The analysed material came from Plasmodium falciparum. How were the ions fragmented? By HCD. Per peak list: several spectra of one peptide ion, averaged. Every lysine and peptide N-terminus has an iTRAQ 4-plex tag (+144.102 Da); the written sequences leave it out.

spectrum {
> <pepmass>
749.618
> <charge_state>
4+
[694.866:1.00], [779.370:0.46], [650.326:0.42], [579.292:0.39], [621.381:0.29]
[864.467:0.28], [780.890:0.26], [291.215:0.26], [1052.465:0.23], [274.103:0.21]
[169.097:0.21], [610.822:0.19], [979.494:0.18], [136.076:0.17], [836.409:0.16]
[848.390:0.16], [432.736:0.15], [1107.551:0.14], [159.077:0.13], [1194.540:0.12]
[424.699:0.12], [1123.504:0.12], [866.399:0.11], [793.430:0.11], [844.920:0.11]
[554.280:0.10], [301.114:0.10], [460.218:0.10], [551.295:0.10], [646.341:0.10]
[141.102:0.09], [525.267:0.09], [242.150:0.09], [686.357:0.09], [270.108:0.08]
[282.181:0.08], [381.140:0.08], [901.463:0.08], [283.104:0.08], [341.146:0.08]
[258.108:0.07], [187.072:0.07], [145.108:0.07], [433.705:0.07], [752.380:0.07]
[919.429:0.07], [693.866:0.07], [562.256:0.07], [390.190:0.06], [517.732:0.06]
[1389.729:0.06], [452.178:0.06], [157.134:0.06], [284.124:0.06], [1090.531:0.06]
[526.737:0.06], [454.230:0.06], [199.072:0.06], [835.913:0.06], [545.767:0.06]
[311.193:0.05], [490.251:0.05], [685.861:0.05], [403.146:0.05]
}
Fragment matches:
m/z 291.215: y1 +K
m/z 621.381: y4 +SSR
m/z 311.193: y4++
m/z 793.430: y6 +GD
m/z 864.467: y7 +A
m/z 432.736: y7++
m/z 979.494: y8 +D
m/z 490.251: y8++
m/z 1107.551: y9 +Q
m/z 554.280: y9++
m/z 610.822: y10++ +L
m/z 646.341: y11++ +A
m/z 694.866: y12++ +P
m/z 752.380: y13++ +D
m/z 780.890: y14++ +G
m/z 844.920: y15++ +Q
m/z 901.463: y16++ +L
m/z 579.292: b4
m/z 650.326: b5 +A
m/z 779.370: b6 +E
m/z 866.399: b7 +S
m/z 1052.465: b9 +AD
m/z 1123.504: b10 +A
m/z 1194.540: b11 +A
m/z 1090.531: y9-NH3
m/z 545.767: y9-NH3++
m/z 685.861: y12-H2O++
m/z 686.357: y12-NH3++
m/z 835.913: y15-H2O++
m/z 836.409: y15-NH3++
m/z 848.390: b7-H2O
m/z 919.429: b8-H2O
m/z 551.295: a4
m/z 141.102: PA-CO internal
m/z 159.077: SA internal
m/z 169.097: PA internal
m/z 187.072: AD internal
m/z 242.150: LQ internal
m/z 258.108: ADA internal
m/z 270.108: GDP internal
m/z 274.103: SAD internal
m/z 282.181: PAL internal
m/z 284.124: DPA internal
m/z 301.114: QGD internal
m/z 341.146: GDPA internal
m/z 403.146: ESAD internal
m/z 525.267: PALQD internal
m/z 145.108: tag ion
Possible sequences:
#1 GTEFAESADAALQGDPALQDAGDSSRK (firm, 99%)
Molecular formula: C119[13C]6H199N35[15N]2O48
Calculated mass: 2994.4410 Da
Bonds covered: 19 of 26
Order not fixed by the main ion series: G1-F4, A8-D9, G22-D23, S24-R26